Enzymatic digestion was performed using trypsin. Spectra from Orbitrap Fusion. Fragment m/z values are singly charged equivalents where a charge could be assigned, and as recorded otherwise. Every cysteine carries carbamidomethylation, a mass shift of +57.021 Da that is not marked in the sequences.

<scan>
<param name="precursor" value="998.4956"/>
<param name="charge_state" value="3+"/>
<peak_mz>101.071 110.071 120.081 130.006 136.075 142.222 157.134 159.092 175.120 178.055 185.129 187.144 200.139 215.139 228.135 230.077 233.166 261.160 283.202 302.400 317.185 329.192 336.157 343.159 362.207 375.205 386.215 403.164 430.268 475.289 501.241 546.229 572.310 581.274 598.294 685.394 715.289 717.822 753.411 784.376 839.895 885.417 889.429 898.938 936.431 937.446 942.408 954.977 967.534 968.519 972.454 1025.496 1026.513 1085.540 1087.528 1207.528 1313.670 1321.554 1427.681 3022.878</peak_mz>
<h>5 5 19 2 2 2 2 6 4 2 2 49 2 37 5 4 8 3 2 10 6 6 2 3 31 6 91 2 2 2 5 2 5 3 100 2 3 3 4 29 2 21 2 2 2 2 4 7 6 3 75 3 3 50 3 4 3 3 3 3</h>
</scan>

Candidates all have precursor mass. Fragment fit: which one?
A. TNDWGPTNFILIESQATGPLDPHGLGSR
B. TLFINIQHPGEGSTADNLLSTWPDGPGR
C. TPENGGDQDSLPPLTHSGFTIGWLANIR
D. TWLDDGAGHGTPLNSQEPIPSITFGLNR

B
Series b and y, matched ions: 1 for A, 15 for B, 1 for C and 2 for D.

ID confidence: confident
Interpreted peaks: immonium Q at 101.071, immonium H at 110.071, immonium F at 120.081, immonium W at 159.092, y1 at 175.120, a2 at 187.144, internal IN-CO at 200.139, b2 at 215.139, internal IN at 228.135, internal DN at 230.077, internal LF-CO at 233.166, internal LF at 261.160, y3 at 329.192, internal DNL at 343.159, b3 at 362.207, internal FIN at 375.205, y4 at 386.215, b4 at 475.289, y5 at 501.241, b5-NH3 at 572.310, y6-NH3 at 581.274, y6 at 598.294, b6-NH3 at 685.394, y7 at 784.376, y8 at 885.417, b17-H2O²⁺ at 889.429, b18²⁺ at 954.977, b8 at 967.534, y9 at 972.454, y10 at 1085.540, y13 at 1427.681